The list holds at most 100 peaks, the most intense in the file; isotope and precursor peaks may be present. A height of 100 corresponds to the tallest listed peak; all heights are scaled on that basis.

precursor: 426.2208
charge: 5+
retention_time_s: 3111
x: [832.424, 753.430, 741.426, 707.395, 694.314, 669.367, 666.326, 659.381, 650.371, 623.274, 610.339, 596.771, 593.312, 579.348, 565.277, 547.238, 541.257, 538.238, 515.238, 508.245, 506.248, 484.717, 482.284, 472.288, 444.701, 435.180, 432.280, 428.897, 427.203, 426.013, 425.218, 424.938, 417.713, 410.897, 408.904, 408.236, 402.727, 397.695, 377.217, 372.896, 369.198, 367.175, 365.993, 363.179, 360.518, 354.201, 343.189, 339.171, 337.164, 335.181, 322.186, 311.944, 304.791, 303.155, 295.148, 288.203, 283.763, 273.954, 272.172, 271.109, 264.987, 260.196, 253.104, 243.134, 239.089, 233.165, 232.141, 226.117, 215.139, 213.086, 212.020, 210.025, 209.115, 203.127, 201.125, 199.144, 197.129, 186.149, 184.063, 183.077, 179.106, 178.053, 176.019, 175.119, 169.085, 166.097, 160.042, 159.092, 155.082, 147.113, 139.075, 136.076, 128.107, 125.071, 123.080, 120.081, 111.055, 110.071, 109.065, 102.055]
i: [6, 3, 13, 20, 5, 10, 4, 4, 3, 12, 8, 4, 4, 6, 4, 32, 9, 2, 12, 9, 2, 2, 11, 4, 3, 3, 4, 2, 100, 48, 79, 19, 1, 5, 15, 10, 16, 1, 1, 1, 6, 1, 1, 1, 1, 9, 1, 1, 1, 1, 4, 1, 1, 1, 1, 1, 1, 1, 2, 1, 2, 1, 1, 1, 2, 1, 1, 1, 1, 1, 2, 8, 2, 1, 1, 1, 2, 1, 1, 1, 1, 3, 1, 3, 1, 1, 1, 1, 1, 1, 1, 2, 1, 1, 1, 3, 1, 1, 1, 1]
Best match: EITM(+15.99)DHRPDVLPPQLHGR
Confidence: 90%
Runners-up: none
Molecular formula: C91H147N29O28S | Monoisotopic mass: 2126.0691 Da | Error: -0.7 ppm | Matched intensity: 21% | Bonds covered: 8 of 17 | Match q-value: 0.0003 | Protein: Uncharacterized protein (CHLRE_16g673505v5, A8J3C5) | Location: 26-43 | Taxon: Chlamydomonas reinhardtii
Labelled peaks: a1 = 102.055, imm H = 110.071, y1 = 175.119, a2 = 215.139, y2 = 232.141, b2 = 243.134, y6^2 = 354.201, y3 = 369.198, y7^2 = 402.727, y4 = 482.284, internal DHRP = 506.248, b9-H2O^2 = 547.238, y5-NH3 = 593.312, b10-H2O^2 = 596.771, y5 = 610.339, y6 = 707.395

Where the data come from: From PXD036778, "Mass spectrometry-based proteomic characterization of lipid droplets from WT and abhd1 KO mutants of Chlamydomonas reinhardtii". The sample was prepared from Chlamydomonas reinhardtii. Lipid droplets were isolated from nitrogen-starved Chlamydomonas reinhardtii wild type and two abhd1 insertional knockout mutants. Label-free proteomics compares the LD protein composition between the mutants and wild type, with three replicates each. Experimental condition: material: isolated lipid droplets; treatment: nitrogen starvation; genotype: abhd1-2 knockout. Cleaved with trypsin. Acquired on Q Exactive HF.